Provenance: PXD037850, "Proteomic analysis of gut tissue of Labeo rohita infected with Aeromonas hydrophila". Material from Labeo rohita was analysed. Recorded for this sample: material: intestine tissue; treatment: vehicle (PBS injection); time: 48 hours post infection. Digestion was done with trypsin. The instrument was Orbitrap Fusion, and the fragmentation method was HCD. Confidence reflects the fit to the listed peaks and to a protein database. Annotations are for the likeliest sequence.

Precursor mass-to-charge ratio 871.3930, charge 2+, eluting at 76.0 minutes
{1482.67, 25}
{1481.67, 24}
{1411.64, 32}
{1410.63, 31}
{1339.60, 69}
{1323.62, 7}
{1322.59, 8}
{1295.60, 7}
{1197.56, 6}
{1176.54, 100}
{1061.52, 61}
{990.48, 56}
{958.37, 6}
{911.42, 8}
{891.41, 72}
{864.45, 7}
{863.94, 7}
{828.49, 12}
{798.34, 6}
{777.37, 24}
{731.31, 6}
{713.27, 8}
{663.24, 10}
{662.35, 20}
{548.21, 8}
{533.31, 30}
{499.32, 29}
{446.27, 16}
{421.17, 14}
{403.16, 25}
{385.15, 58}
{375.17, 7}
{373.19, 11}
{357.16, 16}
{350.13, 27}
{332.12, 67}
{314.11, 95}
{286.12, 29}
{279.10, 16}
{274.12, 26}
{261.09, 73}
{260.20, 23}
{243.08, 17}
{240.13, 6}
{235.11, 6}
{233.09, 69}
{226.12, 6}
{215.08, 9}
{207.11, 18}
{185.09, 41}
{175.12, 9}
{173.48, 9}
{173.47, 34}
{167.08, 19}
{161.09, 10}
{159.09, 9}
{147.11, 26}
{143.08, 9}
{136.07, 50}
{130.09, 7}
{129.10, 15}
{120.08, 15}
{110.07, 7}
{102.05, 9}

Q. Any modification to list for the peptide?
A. Modifications to report: none.

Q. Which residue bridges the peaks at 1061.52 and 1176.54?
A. The gap comes to 115.02. The residue that fits is aspartate (D), residue mass 115.03.

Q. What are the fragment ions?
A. 102.05: a1; 129.10: y1-H2O; 130.09: y1-NH3; 136.07: immonium Y; 143.08: int. AA; 147.11: y1; 159.09: immonium W; 207.11: int. AY-CO; 233.09: a2; 235.11: int. AY; 243.08: b2-H2O; 260.20: y2; 261.09: b2; 274.12: int. MAA; 279.10: int. YD; 314.11: b3-H2O; 332.12: b3; 350.13: int. AYD; 375.17: a4; 385.15: b4-H2O; 403.16: b4; 421.17: int. AAYD; 446.27: y3; 533.31: y4; 548.21: b5-H2O; 662.35: y5; 663.24: b6-H2O; 777.37: y6; 891.41: y7; 990.48: y8; 1061.52: y9; 1176.54: y10; 1322.59: y11-NH3; 1339.60: y11; 1410.63: y12; 1411.64: y12 iso1; 1481.67: y13; 1482.67: y13 iso1

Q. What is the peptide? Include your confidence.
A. EMAAYDAVNDESWLK
Confidence in the match: near certain

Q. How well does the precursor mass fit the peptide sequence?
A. The error is +2.8 ppm, given a calculated m/z of 871.3905.